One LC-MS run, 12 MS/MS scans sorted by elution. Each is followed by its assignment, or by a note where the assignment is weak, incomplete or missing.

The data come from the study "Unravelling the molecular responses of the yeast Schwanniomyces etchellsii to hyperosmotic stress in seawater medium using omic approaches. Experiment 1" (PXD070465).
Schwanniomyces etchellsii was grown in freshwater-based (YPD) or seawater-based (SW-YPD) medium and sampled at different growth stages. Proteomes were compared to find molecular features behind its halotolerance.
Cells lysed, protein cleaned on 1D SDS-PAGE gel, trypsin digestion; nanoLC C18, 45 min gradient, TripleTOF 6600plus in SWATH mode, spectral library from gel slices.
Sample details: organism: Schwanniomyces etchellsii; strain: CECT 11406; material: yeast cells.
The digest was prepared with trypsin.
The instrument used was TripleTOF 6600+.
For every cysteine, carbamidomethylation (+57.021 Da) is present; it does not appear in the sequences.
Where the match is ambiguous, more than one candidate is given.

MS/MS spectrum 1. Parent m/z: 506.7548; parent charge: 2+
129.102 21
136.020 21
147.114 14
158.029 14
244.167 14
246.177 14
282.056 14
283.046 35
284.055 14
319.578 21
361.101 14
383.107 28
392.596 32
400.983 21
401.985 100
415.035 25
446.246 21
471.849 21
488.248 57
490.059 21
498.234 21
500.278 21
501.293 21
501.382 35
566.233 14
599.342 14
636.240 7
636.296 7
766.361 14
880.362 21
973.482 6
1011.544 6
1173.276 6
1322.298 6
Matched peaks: nothing assigned
Candidate peptides: none found
Neutral mass: 1011.495 Da

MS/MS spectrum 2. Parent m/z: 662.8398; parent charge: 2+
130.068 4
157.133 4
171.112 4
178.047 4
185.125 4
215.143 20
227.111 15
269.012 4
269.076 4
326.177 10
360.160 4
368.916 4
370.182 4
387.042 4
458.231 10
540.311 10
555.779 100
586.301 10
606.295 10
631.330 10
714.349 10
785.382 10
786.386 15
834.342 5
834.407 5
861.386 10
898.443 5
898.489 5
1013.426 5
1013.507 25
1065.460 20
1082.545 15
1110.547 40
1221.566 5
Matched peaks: nothing assigned
Candidate peptides: no peptide assigned
Neutral mass: 1323.665 Da

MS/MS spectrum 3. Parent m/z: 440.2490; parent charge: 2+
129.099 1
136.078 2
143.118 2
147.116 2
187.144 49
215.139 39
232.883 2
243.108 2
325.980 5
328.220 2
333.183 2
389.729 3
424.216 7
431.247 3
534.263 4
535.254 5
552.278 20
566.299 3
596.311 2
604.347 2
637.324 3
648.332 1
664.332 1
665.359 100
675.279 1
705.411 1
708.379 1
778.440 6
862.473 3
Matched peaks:
mz,ion
424.22,y3 +NYK
552.28,y4 +Q
665.36,y5 +I
333.18,y5++
778.44,y6 +L
389.73,y6++
215.14,b2 +TL
328.22,b3 +I
534.26,y4-H2O
535.25,y4-NH3
648.33,y5-NH3
187.14,a2
431.25,p-H2O++
243.11,QN internal
136.08,imm. Y
Candidate peptides:
#1 TLIQNYK	good
Elemental formula: C40H66N10O12; Monoisotopic mass: 878.4862 Da; Neutral mass: 878.483 Da

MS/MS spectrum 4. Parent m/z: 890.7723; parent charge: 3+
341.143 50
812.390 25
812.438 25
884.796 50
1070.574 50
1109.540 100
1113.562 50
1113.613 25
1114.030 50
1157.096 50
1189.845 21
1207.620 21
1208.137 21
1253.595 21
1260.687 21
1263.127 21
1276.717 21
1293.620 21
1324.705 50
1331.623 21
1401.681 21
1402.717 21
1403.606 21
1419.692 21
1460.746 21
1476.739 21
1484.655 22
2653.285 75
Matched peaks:
mz,ion
812.39,y7
1109.54,y10 +PSI
1324.71,y12 +SK
1113.56,y21++
1157.10,y22++ +S
1207.62,y23++ +T
1263.13,y24-NH3++
341.14,b3-NH3
1253.60,b24-H2O++
884.80,p-H2O+++
Candidate peptides:
#1 QQTSSSESEAVVLSKPSIATDYTNK	tentative
Neutral mass: 2669.295 Da

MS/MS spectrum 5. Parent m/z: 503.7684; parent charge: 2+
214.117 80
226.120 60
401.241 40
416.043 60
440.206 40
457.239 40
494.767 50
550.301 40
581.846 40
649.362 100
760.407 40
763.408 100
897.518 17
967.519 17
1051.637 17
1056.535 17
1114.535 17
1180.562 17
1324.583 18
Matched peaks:
mz,ion
550.30,y4
649.36,y5 +V
763.41,y6 +N
457.24,b5
226.12,b3-H2O
440.21,b5-NH3
494.77,p-H2O++
214.12,VN internal
Candidate peptides:
#1 GSVNVDIFR	fair
Neutral mass: 1005.522 Da

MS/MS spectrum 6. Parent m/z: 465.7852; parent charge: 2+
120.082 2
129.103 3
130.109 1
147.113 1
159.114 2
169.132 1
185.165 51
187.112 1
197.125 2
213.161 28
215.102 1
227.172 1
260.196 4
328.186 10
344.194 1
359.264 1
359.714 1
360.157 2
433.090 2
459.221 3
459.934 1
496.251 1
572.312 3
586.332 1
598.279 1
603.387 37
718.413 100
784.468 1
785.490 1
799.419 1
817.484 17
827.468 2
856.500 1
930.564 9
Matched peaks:
mz,ion
147.11,y1 +K
260.20,y2 +L
359.26,y3 +V
603.39,y5 +PF
718.41,y6 +D
359.71,y6++
817.48,y7 +V
213.16,b2 +LV
328.19,b3 +D
572.31,b5 +PF
784.47,b7 +VL
129.10,y1-H2O
185.17,a2
930.56,p
215.10,VD internal
360.16,DPF internal
459.22,VDPF internal
120.08,imm. F
Candidate peptides:
#1 LVDPFVLK	good
Elemental formula: C46H75N9O11; Monoisotopic mass: 929.5586 Da; Neutral mass: 929.556 Da

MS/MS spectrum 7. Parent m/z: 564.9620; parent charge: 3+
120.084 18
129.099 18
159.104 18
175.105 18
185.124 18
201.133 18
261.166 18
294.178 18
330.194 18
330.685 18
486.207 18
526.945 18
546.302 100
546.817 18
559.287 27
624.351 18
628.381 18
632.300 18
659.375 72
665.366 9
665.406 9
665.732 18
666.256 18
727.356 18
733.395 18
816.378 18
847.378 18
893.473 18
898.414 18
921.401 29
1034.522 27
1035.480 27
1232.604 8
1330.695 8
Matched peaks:
mz,ion
546.30,y5
659.38,y6 +L
330.19,y6++
526.95,y14+++
921.40,b8
847.38,b7-NH3
559.29,p-NH3+++
Candidate peptides:
#1 NLKDMFDGLLADGRK	tentative
Neutral mass: 1691.864 Da

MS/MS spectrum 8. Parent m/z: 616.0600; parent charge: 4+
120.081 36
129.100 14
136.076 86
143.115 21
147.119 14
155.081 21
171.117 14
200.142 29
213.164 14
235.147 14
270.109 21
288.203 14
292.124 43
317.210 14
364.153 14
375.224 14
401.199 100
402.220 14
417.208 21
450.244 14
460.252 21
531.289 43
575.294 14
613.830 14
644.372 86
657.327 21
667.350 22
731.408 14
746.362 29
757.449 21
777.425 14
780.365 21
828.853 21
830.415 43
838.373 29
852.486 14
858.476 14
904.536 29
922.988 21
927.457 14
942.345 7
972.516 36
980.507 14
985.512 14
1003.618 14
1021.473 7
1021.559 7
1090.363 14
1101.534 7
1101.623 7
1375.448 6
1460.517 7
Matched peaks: nothing assigned
Candidate peptides: unknown
Neutral mass: 2460.211 Da

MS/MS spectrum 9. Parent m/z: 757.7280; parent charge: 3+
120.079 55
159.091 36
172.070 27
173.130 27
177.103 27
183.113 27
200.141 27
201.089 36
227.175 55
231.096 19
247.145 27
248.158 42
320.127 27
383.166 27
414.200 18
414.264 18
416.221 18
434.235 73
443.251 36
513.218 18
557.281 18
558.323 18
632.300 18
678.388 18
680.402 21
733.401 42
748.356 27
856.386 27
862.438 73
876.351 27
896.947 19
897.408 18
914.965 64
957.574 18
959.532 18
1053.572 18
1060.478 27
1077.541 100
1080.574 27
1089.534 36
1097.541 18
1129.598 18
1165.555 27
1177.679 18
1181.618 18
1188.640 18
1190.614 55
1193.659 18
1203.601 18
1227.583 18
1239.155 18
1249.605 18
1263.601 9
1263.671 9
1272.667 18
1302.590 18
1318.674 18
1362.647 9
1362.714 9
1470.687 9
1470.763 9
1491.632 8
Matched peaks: nothing assigned
Candidate peptides: no peptide assigned
Neutral mass: 2270.162 Da
Part of the spectrum fits: LLNTPGPASTQLSQEWLWTK (3+, m/z 757.40): b2 227.18, y2 248.16, y5 733.40, y8 1077.54, b11 1080.57, y9 1190.61, b12 1193.66, y10 1318.67

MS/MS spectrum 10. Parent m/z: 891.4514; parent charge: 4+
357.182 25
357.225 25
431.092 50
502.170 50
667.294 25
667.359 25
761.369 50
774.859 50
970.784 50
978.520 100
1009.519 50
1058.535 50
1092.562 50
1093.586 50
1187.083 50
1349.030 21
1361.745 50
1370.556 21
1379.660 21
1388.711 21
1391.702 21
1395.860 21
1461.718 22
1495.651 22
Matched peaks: nothing assigned
Candidate peptides: unknown
Neutral mass: 3561.776 Da

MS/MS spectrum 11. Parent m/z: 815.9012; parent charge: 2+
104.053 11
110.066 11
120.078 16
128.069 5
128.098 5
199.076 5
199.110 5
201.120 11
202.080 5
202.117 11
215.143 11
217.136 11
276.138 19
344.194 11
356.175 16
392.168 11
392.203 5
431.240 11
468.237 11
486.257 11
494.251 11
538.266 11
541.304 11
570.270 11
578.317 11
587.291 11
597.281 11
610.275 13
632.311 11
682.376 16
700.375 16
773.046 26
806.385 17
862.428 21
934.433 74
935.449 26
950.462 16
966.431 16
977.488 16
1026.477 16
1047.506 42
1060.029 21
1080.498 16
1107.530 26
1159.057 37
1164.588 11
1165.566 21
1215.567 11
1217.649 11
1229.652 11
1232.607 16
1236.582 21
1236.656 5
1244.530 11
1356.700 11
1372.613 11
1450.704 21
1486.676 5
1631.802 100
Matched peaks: nothing assigned
Candidate peptides: no reliable match
Neutral mass: 1629.788 Da

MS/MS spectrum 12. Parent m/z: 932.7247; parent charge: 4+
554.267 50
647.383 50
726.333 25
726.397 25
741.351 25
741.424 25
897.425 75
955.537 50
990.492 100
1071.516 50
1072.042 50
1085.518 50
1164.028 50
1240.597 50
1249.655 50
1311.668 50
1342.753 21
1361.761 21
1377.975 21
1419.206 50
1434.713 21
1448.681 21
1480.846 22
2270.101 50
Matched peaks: nothing assigned
Candidate peptides: no reliable match
Neutral mass: 3726.870 Da